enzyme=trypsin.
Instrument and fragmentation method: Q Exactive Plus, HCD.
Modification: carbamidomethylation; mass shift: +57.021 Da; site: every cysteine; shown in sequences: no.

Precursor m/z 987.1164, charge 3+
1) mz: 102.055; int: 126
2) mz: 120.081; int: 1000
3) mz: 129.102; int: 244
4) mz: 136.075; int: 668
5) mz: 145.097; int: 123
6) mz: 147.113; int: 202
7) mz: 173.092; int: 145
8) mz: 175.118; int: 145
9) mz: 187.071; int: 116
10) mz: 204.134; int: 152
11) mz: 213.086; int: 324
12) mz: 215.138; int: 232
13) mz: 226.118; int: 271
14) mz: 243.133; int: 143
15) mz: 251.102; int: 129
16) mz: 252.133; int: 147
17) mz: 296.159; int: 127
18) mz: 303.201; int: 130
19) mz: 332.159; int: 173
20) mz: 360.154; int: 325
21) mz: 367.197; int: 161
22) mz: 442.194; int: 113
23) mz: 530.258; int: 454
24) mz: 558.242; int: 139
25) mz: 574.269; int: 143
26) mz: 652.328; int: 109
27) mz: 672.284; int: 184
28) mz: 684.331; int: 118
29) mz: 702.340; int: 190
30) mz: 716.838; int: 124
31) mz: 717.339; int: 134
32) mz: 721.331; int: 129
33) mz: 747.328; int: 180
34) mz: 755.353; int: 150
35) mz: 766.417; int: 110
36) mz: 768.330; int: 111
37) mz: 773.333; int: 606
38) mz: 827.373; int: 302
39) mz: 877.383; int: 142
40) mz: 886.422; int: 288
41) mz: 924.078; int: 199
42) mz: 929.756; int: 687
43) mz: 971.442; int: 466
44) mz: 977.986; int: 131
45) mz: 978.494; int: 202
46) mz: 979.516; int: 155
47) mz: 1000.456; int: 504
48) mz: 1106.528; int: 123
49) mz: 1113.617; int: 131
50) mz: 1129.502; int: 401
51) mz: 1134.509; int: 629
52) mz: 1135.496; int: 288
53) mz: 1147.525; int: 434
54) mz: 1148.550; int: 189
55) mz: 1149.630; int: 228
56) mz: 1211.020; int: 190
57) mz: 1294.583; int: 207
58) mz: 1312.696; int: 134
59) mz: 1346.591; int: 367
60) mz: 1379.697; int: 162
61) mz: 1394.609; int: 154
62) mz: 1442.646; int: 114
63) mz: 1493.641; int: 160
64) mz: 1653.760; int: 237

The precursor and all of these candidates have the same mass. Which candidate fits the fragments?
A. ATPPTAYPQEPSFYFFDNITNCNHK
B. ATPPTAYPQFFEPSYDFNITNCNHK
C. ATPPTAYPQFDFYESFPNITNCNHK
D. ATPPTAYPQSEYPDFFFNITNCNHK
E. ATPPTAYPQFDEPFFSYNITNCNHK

ATPPTAYPQSEYPDFFFNITNCNHK, choice D. Matches among the b and y ions: 11 for A, 13 for B, 11 for C, 17 for D and 11 for E.

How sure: 99%
Explained peaks: 120.081 [Imm-F], 929.756 [y23^3], 136.075 [Imm-Y], 773.333 [y6], 1000.456 [y8], 530.258 [PPTAY internal], 1147.525 [y9], 1129.502 [y18^2], 360.154 [PDF internal], 213.086 [PD internal], 827.373 [y13^2], 886.422 [y7], 226.118 [PQ internal], 129.102 [y1-H2O], 1653.760 [y13], 215.138 [IT internal], 1294.583 [y10], 147.113 [y1], 702.340 [b7], 1211.020 [y19^2], 672.284 [y5], 332.159 [AYP internal], 367.197 [b4], 252.133 [b3-H2O], 173.092 [b2], 574.269 [y9^2], 558.242 [y4], 721.331 [y11^2], 296.159 [TPP internal], 102.055 [Imm-E], 145.097 [a2], 684.331 [b7-H2O], 442.194 [PQSE internal], 768.330 [PDFFFN internal]